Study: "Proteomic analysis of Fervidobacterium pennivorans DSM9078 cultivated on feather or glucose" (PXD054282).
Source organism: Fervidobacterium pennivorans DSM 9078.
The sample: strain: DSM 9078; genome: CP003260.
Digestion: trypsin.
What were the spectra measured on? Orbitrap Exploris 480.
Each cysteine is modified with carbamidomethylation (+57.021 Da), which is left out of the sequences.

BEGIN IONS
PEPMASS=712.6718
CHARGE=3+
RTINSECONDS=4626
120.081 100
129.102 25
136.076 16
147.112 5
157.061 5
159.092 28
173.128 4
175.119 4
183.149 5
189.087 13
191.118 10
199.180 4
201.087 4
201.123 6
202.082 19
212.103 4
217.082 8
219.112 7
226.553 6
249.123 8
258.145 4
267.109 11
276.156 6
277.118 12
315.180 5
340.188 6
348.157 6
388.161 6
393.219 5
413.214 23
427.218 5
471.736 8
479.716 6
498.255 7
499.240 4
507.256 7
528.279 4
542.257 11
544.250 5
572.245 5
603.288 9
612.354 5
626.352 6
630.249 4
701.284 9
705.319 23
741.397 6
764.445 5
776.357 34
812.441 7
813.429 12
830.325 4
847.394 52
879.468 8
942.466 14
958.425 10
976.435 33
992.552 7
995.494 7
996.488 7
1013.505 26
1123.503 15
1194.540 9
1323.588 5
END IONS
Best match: SNWKSPLEAFEAAYEHEK (99%)
PTMs: none
Calculated mass: 2134.9960 Da
Precursor error: -1.1 ppm
Share of listed intensity explained: 79%
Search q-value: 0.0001
Protein: Ferritin (Ferpe_0764, H9UBI8)
Protein's organism: Fervidobacterium pennivorans
Measured neutral mass: 2134.994 Da
Residues the ladder does not order: S1-N2, K4-S5, P6-L7
Matched peaks:
* 120.08 = F immonium
* 129.10 = y1-H2O+
* 136.08 = Y immonium
* 147.11 = y1+
* 159.09 = W immonium
* 191.12 = internal AF-CO
* 201.09 = internal EA
* 202.08 = b2+
* 219.11 = internal AF
* 249.12 = internal FE-CO
* 258.15 = y2-H2O+
* 267.11 = internal EH
* 276.16 = y2+
* 277.12 = internal FE
* 315.18 = internal WK
* 340.19 = internal PLE
* 348.16 = internal EAF
* 388.16 = b3+
* 413.21 = y3+
* 427.22 = internal SPLE
* 471.74 = b8++
* 479.72 = y8-H2O++
* 507.26 = b9++
* 542.26 = y4+
* 603.29 = b5+
* 705.32 = y5+
* 776.36 = y6+
* 813.43 = b7+
* 847.39 = y7+
* 942.47 = b8+
* 958.43 = y8-H2O+
* 976.44 = y8+
* 995.49 = b9-H2O+
* 1013.51 = b9+
* 1123.50 = y9+
* 1194.54 = y10+
* 1323.59 = y11+